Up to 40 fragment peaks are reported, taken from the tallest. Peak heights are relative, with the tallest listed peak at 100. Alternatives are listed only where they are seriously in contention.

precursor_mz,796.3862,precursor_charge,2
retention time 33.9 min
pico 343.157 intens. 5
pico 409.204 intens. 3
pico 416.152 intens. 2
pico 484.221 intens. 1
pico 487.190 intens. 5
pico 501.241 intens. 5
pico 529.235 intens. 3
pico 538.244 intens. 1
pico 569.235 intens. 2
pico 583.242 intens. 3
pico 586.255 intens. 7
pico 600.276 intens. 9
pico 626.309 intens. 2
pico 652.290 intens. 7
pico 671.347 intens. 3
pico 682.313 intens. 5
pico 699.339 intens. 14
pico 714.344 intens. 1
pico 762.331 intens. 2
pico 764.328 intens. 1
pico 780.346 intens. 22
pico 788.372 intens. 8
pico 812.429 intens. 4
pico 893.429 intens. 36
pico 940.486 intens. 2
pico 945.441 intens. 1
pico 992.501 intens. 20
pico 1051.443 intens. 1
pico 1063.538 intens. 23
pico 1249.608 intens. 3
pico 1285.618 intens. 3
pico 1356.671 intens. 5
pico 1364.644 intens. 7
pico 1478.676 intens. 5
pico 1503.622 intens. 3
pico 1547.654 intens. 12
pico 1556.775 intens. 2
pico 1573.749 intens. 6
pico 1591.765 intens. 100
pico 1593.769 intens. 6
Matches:
- INDWAVIQDQFDK (high, 99%)
Molecular formula: C72H106N18O23
Explained intensity: 82%
Backbone bonds with an ion: 9 of 12
Protein's organism: Periconia digitata
Residues the ladder does not order: D9-Q10, F11-K13
Ions assigned:
  409.20 y_3
  652.29 y_5
  780.35 y_6
  893.43 y_7
  992.50 y_8
  1063.54 y_9
  1249.61 y_10
  1364.64 y_11
  1478.68 y_12
  343.16 b_3
  529.24 b_4
  600.28 b_5
  699.34 b_6
  812.43 b_7
  940.49 b_8
  762.33 y_6-H2O
  583.24 b_5-NH3
  682.31 b_6-NH3
  501.24 a_4
  671.35 a_6
  1591.77 p
  416.15 int. NDW
  487.19 int. NDWA

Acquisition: Sample source (organism): Periconia digitata. Recorded for this sample: strain: Y3 (CNCM I-4278); material: mycelium. The digesting enzyme was trypsin. Tandem mass spectra were obtained on timsTOF Pro.